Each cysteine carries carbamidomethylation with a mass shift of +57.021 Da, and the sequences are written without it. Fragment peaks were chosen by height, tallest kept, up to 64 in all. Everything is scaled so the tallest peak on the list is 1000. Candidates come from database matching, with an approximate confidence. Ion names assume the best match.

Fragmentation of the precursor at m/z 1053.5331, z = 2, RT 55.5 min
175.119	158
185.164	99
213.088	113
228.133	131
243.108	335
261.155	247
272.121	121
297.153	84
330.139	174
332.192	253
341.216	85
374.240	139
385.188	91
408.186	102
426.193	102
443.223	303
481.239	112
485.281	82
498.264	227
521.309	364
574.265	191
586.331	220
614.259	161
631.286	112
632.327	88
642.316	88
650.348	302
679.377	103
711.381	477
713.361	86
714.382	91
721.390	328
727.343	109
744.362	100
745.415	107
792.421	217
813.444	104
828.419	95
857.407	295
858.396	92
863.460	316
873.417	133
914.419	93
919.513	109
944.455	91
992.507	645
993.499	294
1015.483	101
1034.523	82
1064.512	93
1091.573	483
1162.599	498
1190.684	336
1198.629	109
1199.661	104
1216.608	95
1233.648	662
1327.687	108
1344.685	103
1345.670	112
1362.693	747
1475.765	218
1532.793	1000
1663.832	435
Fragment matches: 228.133: internal LN, 243.108: internal NQ, 261.155: y2, 272.121: internal EAA, 297.153: b3-H2O, 330.139: internal SNQ, 374.240: y3, 426.193: b4-NH3, 443.223: b4, 521.309: y4, 574.265: b5, 614.259: b6-NH3, 631.286: b6, 650.348: y5, 721.390: y6, 727.343: b7-NH3, 744.362: b7, 792.421: y7, 863.460: y8, 873.417: b8, 944.455: b9, 992.507: y9, 1015.483: b10, 1091.573: y10, 1162.599: y11, 1216.608: y12-NH3, 1233.648: y12, 1344.685: y13-H2O, 1345.670: y13-NH3, 1362.693: y13, 1475.765: y14, 1532.793: y15, 1663.832: y16
Rank 1: LSNQMGLEAAVEAAAEFLNK, confident, 99%
Modifications: none
Elemental formula: C91H148N24O31S
Precursor mass error: +2.5 ppm
Cleavages seen: 15 of 19
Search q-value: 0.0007

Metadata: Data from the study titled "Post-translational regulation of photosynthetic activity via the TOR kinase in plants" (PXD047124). Organism of origin: Nicotiana benthamiana. Experimental condition: material: leaf; treatment: AZD-8055 (TOR inhibitor); dose: 10 µM. The digestion used trypsin. Which instrument and fragmentation? Q Exactive and HCD.